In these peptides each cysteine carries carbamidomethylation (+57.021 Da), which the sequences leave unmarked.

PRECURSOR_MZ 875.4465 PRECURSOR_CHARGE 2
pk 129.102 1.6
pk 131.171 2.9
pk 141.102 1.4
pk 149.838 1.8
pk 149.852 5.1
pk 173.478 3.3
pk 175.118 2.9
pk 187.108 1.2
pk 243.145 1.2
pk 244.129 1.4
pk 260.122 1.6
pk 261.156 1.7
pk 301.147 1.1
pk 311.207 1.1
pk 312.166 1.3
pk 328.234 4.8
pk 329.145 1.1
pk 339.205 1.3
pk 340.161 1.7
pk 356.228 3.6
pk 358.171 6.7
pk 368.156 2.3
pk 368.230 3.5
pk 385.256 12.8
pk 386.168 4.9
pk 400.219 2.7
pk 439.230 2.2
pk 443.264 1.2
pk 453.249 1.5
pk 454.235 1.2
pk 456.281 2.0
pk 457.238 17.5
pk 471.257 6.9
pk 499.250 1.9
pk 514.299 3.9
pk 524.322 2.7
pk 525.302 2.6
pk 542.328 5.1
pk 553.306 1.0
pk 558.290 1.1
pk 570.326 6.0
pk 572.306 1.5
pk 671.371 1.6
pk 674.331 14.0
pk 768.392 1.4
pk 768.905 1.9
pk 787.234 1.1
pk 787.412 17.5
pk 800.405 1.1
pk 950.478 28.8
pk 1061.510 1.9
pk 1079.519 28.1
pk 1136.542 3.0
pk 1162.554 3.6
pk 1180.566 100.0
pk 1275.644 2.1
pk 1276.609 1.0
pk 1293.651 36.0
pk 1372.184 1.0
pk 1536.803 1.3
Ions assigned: 1180.566 y9, 1293.651 y10, 950.478 y7, 1079.519 y8, 787.412 y6, 457.238 b3, 674.331 y5, 385.256 y3, 471.257 internal DK(+114.04)I, 358.171 internal DK(+114.04), 570.326 b4, 542.328 a4, 328.234 internal K(+114.04)I-CO, 514.299 y4, 1162.554 y9-H2O, 356.228 internal K(+114.04)I, 368.230 y3-NH3, 175.118 y1, 439.230 b3-H2O, 1275.644 y10-H2O, 1061.510 y8-H2O, 671.371 b5, 572.306 internal DK(+114.04)IT, 768.392 y11^2+, 187.108 a2, 800.405 b6
Match: VDK(+114.04)ITEYLCEPLR 0.99
Formula: C76H124N20O25S
Mass error: +1.0 ppm
Explained intensity: 83%
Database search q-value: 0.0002
Precursor neutral mass: 1748.878 Da

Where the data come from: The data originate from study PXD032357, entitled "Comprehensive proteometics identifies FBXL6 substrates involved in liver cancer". Biological source: Mus musculus. The study asks how FBXL6 overexpression in hepatocytes drives hepatocellular carcinoma by profiling ubiquitinated proteins. Liver tissues were compared: normal liver, tumour-adjacent tissue and HCC tumours from Fbxl6 LSL;Alb-Cre and Alb-Cre mice, with two replicates per tissue group. The sample: material: liver tissue; health: hepatocellular carcinoma. Proteins were cut into peptides with trypsin. Acquisition details: instrument Orbitrap Fusion, fragmentation HCD.